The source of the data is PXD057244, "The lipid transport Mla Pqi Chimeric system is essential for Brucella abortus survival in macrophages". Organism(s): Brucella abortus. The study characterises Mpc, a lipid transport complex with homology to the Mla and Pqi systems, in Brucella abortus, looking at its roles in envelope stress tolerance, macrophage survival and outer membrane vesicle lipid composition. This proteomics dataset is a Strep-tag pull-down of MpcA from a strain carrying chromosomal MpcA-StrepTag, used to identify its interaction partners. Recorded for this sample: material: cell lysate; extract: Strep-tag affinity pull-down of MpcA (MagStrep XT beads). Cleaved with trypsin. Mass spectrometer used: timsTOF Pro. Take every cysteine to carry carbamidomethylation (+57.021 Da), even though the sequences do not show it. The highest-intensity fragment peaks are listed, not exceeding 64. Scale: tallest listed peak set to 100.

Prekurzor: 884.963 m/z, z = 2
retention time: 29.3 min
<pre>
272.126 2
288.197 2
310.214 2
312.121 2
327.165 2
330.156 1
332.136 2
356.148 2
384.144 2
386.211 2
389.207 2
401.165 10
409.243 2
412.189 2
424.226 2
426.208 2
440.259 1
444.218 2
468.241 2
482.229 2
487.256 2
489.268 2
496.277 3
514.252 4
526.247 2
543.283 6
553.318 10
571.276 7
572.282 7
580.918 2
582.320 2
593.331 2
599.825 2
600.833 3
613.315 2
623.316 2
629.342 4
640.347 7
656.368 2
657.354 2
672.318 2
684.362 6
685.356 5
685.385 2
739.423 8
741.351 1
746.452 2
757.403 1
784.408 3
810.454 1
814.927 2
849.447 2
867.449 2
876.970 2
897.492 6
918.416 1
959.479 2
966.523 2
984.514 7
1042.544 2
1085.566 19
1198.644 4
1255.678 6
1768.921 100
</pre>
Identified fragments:
553.32 → y4
640.35 → y5
739.42 → y6
810.45 → y7
897.49 → y8
984.51 → y9
1085.57 → y10
543.28 → y10^2
1198.64 → y11
599.83 → y11^2
1255.68 → y12
849.45 → y16^2
272.13 → b3
401.17 → b4
514.25 → b5
571.28 → b6
684.36 → b7
959.48 → b10
741.35 → b15^2
623.32 → y5-NH3
966.52 → y9-H2O
1768.92 → parent
Match: AAEELGITSSAVSHQLR
Probability correct: 0.99
Mods: none | Theoretical neutral mass: 1767.9115 Da | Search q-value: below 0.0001